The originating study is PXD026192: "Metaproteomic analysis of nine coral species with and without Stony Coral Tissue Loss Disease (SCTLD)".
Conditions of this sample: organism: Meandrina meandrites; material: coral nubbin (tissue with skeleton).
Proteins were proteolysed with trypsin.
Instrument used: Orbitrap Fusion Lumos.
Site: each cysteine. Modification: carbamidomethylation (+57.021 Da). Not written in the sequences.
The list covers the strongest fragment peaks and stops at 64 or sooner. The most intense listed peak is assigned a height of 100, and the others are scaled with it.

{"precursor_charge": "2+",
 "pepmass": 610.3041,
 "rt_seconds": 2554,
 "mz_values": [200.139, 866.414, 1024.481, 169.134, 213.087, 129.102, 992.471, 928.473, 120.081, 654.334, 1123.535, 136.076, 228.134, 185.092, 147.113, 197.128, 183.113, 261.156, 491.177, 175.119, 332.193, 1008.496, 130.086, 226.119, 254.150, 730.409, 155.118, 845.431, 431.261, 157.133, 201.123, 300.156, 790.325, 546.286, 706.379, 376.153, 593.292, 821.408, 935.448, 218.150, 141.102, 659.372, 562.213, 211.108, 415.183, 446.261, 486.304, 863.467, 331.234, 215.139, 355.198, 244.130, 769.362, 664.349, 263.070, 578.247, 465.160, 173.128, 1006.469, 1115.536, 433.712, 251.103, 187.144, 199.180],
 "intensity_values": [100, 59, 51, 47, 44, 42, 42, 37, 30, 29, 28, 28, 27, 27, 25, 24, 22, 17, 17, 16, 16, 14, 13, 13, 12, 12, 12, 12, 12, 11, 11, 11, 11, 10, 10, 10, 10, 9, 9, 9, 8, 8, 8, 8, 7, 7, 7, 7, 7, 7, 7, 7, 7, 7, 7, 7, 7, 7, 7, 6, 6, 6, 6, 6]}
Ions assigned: y(1)-H2O 129.10, y(1)-NH3 130.09, y(1) 147.11, a(2) 200.14, y(2)-NH3 201.12, b(2)-NH3 211.11, y(2) 218.15, b(2) 228.13, internal DLA 300.16, y(3) 331.23, internal DLM[Oxidation] 376.15, y(4) 446.26, internal DLM[Oxidation]D 491.18, y(5) 593.29, y(6) 706.38, y(7) 821.41, y(9)-CH4SO 928.47, y(8) 935.45, y(9) 992.47
Putative IDs:
#1 NLGNDLM[Oxidation]DLAK	very high
PTMs: oxidation on M7; Molecular formula: C50H86N14O19S; Calculated mass: 1218.5914 Da; Backbone bonds with an ion: 9 of 10; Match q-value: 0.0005